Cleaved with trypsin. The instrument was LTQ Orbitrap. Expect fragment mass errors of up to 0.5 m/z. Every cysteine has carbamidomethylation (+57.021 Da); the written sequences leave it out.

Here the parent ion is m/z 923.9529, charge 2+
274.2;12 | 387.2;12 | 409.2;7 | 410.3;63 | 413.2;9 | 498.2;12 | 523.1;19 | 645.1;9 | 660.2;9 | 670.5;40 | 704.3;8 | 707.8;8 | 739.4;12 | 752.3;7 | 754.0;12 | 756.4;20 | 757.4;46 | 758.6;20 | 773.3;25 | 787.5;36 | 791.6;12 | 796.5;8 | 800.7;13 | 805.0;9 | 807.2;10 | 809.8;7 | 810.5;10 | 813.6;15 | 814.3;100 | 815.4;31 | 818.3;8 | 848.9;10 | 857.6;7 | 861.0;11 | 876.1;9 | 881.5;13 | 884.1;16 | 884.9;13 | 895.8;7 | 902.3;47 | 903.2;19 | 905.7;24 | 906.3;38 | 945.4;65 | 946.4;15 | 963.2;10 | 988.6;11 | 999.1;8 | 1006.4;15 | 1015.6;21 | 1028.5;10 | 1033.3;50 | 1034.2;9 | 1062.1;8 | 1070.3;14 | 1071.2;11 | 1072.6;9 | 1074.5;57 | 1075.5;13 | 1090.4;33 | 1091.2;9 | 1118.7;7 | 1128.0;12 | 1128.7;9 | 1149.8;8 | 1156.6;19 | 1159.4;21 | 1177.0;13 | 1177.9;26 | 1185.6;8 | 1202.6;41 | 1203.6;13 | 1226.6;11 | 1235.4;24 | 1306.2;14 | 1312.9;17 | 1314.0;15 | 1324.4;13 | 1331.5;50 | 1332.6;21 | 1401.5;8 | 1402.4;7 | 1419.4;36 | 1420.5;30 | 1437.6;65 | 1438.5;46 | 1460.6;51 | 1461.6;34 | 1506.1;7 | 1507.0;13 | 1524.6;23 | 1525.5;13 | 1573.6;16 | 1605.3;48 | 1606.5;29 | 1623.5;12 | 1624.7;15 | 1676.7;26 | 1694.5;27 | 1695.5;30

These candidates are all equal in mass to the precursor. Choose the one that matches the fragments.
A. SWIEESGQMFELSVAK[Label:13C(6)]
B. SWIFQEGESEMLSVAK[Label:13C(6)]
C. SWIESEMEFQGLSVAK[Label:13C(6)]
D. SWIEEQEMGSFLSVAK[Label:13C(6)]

Choice D, SWIEEQEMGSFLSVAK[Label:13C(6)].

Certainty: firm
Peak identities: y4 (410.3); y5 (523.1); y6 (670.5); y7 (757.4); y8 (814.3); y9 (945.4); y10 (1074.5); y11 (1202.6); y12 (1331.5); y13 (1460.6); y14 (1573.6); y14²⁺ (787.5); b2 (274.2); b3 (387.2); b5 (645.1); b6 (773.3); b7 (902.3); b8 (1033.3); b9 (1090.4); b11 (1324.4); b12 (1437.6); b13 (1524.6); y8-H2O (796.5); b4-H2O (498.2); b10-H2O (1159.4); b15-H2O (1676.7); y8 isotope (815.4); b7 isotope (903.2); y9 isotope (946.4); b8 isotope (1034.2); y10 isotope (1075.5); y11 isotope (1203.6); y12 isotope (1332.6); b12 isotope (1438.5); y13 isotope (1461.6); b13 isotope (1525.5)